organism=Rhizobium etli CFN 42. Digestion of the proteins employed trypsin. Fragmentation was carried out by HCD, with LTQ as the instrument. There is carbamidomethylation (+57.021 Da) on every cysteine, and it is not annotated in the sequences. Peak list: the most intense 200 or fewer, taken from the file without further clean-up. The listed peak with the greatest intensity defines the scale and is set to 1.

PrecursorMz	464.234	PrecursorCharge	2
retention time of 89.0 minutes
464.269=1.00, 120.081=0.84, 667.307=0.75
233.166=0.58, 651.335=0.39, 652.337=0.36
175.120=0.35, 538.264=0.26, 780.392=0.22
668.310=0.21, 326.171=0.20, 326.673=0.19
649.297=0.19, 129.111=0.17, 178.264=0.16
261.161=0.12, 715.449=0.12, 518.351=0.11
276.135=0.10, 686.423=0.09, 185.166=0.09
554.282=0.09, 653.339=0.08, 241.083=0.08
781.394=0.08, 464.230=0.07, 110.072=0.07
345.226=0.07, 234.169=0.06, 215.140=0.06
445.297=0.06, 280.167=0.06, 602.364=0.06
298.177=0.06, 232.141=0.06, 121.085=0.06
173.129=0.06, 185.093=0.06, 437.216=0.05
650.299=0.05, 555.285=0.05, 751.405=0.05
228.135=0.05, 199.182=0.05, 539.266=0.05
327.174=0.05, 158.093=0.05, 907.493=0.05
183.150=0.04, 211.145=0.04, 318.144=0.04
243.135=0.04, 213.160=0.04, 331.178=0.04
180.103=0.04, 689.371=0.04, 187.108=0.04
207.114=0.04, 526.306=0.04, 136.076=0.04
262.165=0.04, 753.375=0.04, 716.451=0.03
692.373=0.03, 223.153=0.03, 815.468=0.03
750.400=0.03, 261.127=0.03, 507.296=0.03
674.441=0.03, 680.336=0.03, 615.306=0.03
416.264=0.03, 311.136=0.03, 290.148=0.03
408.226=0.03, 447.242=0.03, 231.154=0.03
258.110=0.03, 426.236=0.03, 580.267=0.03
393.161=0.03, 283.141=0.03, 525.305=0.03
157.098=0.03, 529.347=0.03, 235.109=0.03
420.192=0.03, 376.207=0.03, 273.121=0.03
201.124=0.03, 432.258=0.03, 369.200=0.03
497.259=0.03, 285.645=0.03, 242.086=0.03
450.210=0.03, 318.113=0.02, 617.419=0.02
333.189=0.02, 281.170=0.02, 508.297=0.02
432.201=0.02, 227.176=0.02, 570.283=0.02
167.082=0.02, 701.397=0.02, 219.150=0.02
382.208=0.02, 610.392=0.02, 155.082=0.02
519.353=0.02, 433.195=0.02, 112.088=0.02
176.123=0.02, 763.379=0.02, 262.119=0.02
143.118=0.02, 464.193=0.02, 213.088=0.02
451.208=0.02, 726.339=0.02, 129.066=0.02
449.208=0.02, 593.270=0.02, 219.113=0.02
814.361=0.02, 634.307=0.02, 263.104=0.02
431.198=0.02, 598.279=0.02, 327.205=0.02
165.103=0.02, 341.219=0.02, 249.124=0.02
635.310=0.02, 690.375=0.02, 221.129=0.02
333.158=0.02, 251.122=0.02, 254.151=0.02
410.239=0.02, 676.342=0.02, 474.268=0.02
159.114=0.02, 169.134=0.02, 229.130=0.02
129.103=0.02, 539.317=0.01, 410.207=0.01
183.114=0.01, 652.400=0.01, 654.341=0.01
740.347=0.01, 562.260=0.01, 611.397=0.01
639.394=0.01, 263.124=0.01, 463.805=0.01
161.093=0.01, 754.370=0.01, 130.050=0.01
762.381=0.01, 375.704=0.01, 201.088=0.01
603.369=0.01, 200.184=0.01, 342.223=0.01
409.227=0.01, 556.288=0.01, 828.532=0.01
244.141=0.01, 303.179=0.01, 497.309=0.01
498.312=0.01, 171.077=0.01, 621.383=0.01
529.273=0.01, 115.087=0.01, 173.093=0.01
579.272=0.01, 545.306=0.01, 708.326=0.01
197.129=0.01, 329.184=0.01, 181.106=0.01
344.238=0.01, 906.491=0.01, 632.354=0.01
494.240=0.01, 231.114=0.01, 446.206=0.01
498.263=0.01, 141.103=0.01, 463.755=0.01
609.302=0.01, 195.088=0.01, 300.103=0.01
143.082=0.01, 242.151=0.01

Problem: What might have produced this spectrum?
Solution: {"FLETFDR": "99%"}

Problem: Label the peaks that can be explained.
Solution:
y1	175.120
y2	290.148
y3	437.216
y4	538.264
y5	667.307
y6	780.392
b2	261.161
y1-NH3	158.093
y2-NH3	273.121
y3-NH3	420.192
y5-H2O	649.297
y6-H2O	762.381
a2	233.166
internal LE-CO	215.140
internal TF-CO	221.129
internal TF-H2O	231.114
internal FD-CO	235.109
internal LE	243.135
internal TF	249.124
internal FD	263.104
imm(R-NH3)	112.088
imm(F)	120.081
imm(F) isotope	121.085
y1 isotope	176.123
a2 isotope	234.169
internal LE isotope	244.141
b2 isotope	262.165
y4 isotope	539.266
y5-H2O isotope	650.299
y5 isotope	668.310
y6 isotope	781.394

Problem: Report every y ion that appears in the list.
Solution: y1, y2, y3, y4, y5 and y6.

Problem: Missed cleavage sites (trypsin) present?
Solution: None.

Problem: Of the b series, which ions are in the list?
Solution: b2.

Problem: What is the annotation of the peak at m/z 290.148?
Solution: The ion y2 accounts for m/z 290.148: the last 2 residues (DR), charge 1+.